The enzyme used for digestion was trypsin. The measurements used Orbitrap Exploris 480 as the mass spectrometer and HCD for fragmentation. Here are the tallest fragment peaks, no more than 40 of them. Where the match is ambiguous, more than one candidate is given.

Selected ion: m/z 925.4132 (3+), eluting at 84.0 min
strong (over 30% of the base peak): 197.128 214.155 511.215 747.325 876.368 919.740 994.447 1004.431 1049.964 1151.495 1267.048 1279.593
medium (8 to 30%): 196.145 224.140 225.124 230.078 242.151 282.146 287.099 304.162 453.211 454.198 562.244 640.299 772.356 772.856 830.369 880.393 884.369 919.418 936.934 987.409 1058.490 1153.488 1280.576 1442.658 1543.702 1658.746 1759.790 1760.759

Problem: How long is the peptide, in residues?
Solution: Residues: 24.

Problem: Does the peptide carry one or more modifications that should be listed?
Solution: No modification to report.

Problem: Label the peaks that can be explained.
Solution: a2 at 214.155, b2-H2O at 224.140, b2-NH3 at 225.124, int. GGD at 230.078, b2 at 242.151, b3-NH3 at 282.146, int. GGDG at 287.099, y2 at 304.162, b5-H2O at 453.211, b5-NH3 at 454.198, b6-NH3 at 511.215, y4 at 562.244, y10^2+ at 640.299, y6 at 747.325, y12^2+ at 772.356, y12^2+ iso1 at 772.856, y7 at 876.368, y14^2+ at 880.393, p-H2O^3+ at 919.418, p-NH3^3+ at 919.740, y15^2+ at 936.934, y8-NH3 at 987.409, y16^2+ at 994.447, y8 at 1004.431, y17-NH3^2+ at 1049.964, y17^2+ at 1058.490, y9 at 1151.495, y22^2+ at 1267.048, y10 at 1279.593, y11 at 1442.658, y12 at 1543.702, y13 at 1658.746, y14 at 1759.790

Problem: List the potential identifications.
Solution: QIGGDGMQDITDTYKFQEGQEEER, 99%